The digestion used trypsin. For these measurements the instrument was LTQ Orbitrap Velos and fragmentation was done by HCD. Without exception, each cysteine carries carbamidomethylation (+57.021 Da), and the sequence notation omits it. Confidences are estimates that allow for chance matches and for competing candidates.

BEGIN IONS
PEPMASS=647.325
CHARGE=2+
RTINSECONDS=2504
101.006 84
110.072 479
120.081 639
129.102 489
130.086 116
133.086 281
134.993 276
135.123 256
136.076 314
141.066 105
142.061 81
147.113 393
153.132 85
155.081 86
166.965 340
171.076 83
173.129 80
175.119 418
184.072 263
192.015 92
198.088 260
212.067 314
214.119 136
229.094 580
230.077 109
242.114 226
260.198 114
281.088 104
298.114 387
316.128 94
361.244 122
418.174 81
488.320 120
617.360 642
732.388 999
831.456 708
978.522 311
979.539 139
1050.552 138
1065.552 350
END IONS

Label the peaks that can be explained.
y1 175.119
y4 488.320
y5 617.360
y6 732.388
y7 831.456
y8 978.522
y9 1065.552
b2 229.094
b3 316.128
b2-NH3 212.067
b3-H2O 298.114
immonium F 120.081

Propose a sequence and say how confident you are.
  NNSFVN(+0.98)EIISR - almost certain

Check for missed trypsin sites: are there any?
Count: 0.